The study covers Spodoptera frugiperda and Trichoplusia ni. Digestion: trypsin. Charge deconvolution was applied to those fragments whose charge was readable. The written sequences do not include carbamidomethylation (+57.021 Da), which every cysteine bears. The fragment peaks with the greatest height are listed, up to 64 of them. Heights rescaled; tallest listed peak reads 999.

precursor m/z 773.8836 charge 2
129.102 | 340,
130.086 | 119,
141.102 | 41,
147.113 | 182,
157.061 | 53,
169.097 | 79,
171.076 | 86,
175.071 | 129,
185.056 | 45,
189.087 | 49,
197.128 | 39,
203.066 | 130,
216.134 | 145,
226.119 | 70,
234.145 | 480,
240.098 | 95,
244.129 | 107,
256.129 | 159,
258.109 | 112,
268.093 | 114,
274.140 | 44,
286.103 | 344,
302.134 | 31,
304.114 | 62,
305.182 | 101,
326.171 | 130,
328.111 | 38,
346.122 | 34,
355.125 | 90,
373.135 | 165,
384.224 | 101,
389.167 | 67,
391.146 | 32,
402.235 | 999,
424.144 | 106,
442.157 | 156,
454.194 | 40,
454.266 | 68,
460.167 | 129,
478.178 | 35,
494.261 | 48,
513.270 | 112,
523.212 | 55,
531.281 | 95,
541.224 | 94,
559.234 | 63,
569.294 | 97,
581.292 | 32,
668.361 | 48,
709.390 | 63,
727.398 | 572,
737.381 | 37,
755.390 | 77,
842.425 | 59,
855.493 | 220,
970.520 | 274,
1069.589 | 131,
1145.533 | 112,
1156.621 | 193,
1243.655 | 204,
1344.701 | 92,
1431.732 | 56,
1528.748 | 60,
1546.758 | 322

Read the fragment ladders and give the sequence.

Converting the precursor at m/z 773.8836 (2+) to neutral mass gives 1545.753 Da.

The y series goes from the C-terminus, and its starting value is water plus a proton (19.018):
y1 147.113: +128.095 = K
y2 234.145: +87.032 = S
y3 305.182: +71.037 = A
y4 402.235: +97.053 = P
y5 531.281: +129.046 = E
y7 727.398: +196.117 = a gap, perhaps P + V
y8 855.493: +128.095 = K
y9 970.520: +115.027 = D
y10 1069.589: +99.069 = V
y11 1156.621: +87.032 = S
y12 1243.655: +87.034 = S
y13 1344.701: +101.046 = T
y14 1431.732: +87.031 = S
MH+ minus the last y ion: 115.03 = D

b series from the N-terminal end, starting value H+ (1.007):
b2 203.066: +202.059 = a gap, perhaps A + M, or D + S
b3 304.114: +101.048 = T
b4 391.146: +87.032 = S
b5 478.178: +87.032 = S
b? 1145.533: +667.355 = a gap, not read here

So far the sequence reads DSTSSVDK<gap 196.117>EPASK, with masses in place of the unread parts.

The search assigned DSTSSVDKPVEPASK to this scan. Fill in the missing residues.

The gap of 196.117 is PV, calculated 196.121.
Total: 1545.752 Da calculated, 1545.753 Da from the precursor.

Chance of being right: 99%
Fragment ions:
- y4, 402.235
- y7, 727.398
- y2, 234.145
- b3-18, 286.103
- y1-18, 129.102
- prec, 1546.758
- y9, 970.520
- y8, 855.493
- y12, 1243.655
- y11, 1156.621
- y1, 147.113
- b4-18, 373.135
- int PAS, 256.129
- y2-18, 216.134
- y10, 1069.589
- int PVE, 326.171
- b2, 203.066
- a2, 175.071
- b5-18, 460.167
- y1-17, 130.086
- b11, 1145.533
- y5-18, 513.270
- int DK, 244.129
- y3, 305.182
- y4-18, 384.224
- y5, 531.281
- y13, 1344.701
- int ST-18, 171.076
- int PA, 169.097
- int KPVE, 454.266
- int SSVD, 389.167
- b6-18, 559.234
- y7-18, 709.390
- b3, 304.114
- y14, 1431.732
- int ST, 189.087
- int PVEPA, 494.261
- b2-18, 185.056
- int SSV, 274.140
- int PA-28, 141.102
- int PV, 197.128
- b5, 478.178
- b4, 391.146
- int PVEPAS, 581.292
- int SVD, 302.134